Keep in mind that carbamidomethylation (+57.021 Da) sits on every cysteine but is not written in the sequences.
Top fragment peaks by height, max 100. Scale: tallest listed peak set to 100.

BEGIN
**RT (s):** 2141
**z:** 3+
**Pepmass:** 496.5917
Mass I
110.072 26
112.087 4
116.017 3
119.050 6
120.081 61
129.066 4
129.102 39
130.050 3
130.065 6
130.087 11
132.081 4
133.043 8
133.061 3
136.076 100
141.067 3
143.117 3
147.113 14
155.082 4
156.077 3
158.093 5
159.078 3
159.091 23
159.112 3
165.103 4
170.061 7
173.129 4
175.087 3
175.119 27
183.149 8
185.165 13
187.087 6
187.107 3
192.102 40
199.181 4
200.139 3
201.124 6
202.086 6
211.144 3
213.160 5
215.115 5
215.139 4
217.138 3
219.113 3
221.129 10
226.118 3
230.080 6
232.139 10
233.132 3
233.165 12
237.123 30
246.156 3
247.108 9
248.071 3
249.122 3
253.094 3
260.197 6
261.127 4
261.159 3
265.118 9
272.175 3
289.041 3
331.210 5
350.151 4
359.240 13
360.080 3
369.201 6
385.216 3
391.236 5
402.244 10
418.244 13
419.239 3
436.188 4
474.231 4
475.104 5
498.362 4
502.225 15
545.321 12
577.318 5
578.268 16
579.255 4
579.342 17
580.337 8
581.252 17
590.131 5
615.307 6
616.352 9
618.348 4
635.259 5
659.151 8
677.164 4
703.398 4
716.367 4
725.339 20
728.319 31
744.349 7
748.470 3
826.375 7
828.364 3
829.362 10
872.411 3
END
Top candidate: SREELEQAWIAR (90%)
Modified residues: none
Molecular formula: C64H102N20O21
Monoisotopic mass: 1486.7528 Da
Error: +0.3 ppm
Explained intensity: 14%
Bonds covered: 8 of 11
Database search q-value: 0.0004
From protein: Spectrin alpha chain (RRG08_019058, A0AAE1A5N0)
Location: 1408-1419
Taxon: Elysia crispata
Observed mass: 1486.753 Da
Order taken from the database: S1-E4
What each peak is:
| m/z | ion |
|---|---|
| 112.087 | imm R-NH3 |
| 158.093 | y1-NH3 |
| 159.091 | imm W |
| 175.119 | y1 |
| 246.156 | y2 |
| 359.240 | y3 |
| 474.231 | a4 |
| 502.225 | b4 |
| 545.321 | y4 |
| 615.307 | b5 |
| 616.352 | y5 |
| 744.349 | b6 |
| 872.411 | b7 |

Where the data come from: The analysed material came from Elysia crispata. Sample conditions: material: mucus; time: adult. Protease used: trypsin. Instrument and fragmentation method: Q Exactive, HCD.